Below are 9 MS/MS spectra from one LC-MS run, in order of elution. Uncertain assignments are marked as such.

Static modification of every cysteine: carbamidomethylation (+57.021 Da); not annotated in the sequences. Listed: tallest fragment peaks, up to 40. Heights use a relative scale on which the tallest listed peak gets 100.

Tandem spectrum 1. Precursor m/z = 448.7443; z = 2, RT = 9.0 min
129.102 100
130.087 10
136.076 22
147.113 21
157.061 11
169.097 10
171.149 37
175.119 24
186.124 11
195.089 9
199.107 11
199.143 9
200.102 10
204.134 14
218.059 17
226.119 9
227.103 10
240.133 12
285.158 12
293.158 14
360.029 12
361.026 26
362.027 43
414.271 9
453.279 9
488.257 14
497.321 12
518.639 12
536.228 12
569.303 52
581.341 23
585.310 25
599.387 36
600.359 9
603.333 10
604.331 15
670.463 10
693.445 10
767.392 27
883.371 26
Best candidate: no confident match

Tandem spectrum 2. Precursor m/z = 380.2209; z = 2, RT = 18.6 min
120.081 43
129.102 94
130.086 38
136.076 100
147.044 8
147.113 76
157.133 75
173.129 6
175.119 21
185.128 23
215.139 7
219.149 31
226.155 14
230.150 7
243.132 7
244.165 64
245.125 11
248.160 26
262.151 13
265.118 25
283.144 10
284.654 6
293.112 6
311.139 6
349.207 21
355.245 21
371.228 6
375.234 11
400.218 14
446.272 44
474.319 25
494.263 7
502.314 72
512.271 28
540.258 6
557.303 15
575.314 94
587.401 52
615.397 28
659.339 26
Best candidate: ALEAISR, probability 0.90
Monoisotopic mass: 758.4287 Da | Organism: Mus musculus
Peaks accounted for: 157.133 [a2]; 175.119 [y1]; 185.128 [b2]; 245.125 [y2-17]; 262.151 [y2]; 375.234 [y3]; 446.272 [y4]; 557.303 [y5-18]; 575.314 [y5]

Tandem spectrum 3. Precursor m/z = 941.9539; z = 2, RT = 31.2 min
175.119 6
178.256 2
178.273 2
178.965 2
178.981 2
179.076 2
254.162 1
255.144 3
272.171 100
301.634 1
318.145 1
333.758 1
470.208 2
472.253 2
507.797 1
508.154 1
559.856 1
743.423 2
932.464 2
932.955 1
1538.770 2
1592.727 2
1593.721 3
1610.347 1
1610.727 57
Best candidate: no peptide assigned

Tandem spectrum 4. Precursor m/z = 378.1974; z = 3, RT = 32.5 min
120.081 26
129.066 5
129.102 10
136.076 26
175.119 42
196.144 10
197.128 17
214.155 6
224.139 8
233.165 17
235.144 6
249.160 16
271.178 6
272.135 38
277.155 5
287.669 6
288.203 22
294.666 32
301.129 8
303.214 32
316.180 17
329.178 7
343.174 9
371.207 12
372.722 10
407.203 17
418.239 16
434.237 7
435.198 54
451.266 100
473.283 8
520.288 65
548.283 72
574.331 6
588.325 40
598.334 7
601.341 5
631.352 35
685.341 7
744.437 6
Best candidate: unassigned

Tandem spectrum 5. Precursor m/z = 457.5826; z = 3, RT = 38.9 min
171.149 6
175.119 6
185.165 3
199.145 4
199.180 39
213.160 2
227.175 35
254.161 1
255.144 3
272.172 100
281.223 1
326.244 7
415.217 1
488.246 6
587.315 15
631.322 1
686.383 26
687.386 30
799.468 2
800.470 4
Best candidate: TSPSLTPTRGTPR, probability 0.30 or TQRRGSQPSTPR, probability 0.05
The evidence is split between these peptides.
Peaks accounted for (best match): 175.119 [y1]; 254.161 [y2-18]; 255.144 [y2-17]; 272.172 [y2]; 587.315 [b6]; 687.386 [y6]
Probable second peptide in the scan: LLVVTDPR, charge 2, m/z 456.78; its peaks: 227.175 [b2]; 326.244 [b3]; 488.246 [y4]; 686.383 [y6]; 799.468 [y7]

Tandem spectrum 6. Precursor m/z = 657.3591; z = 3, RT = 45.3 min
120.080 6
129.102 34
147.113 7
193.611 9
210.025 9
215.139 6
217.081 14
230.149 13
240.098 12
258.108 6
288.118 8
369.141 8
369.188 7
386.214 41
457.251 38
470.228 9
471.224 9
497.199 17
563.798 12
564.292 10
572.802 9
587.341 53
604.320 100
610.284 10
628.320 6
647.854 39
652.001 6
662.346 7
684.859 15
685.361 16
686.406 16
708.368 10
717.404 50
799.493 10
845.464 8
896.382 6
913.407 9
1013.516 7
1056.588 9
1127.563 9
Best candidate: QEETLARAVQEKEALVR, probability 0.50
Peaks accounted for: 240.098 [b2-18]; 258.108 [b2]; 369.141 [b3-18]; 563.798 [b10^2]; 587.341 [y5]; 628.320 [b11^2]

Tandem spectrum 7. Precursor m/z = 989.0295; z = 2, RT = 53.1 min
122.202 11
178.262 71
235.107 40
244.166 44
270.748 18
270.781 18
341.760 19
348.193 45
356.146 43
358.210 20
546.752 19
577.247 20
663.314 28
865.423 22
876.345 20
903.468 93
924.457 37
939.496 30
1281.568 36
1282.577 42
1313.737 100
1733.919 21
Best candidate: no confident match

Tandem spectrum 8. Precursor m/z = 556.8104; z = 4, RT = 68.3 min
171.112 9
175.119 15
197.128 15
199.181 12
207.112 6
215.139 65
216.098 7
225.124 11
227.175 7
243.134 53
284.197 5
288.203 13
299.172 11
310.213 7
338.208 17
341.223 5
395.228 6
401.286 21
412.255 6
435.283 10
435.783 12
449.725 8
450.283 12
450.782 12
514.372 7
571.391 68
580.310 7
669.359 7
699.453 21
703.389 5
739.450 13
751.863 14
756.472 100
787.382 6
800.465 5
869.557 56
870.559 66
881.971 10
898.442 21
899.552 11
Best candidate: no reliable match
Several fragments fit a peptide of similar m/z: ELLGQGLLLR, charge 2, m/z 556.35; its peaks: 175.119 [y1]; 243.134 [b2]; 288.203 [y2]; 401.286 [y3]; 514.372 [y4]; 571.391 [y5]; 699.453 [y6]; 756.472 [y7]; 869.557 [y8]

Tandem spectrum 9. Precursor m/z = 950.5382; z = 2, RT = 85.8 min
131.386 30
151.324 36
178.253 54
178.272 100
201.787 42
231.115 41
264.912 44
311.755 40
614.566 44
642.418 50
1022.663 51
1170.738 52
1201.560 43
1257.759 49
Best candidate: DVSNLNSKLLSLQLDIK, probability 0.50
Peaks accounted for: 1170.738 [y10]; 1257.759 [y11]

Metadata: Species of origin: Mus musculus. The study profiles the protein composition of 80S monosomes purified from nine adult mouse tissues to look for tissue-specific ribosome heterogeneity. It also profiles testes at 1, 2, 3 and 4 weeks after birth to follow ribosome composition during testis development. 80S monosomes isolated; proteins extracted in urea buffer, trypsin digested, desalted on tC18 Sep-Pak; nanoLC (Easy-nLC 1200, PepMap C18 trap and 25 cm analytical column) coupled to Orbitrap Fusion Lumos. Proteins were cut into peptides with trypsin. Instrument: Orbitrap Fusion Lumos (fragmentation by HCD).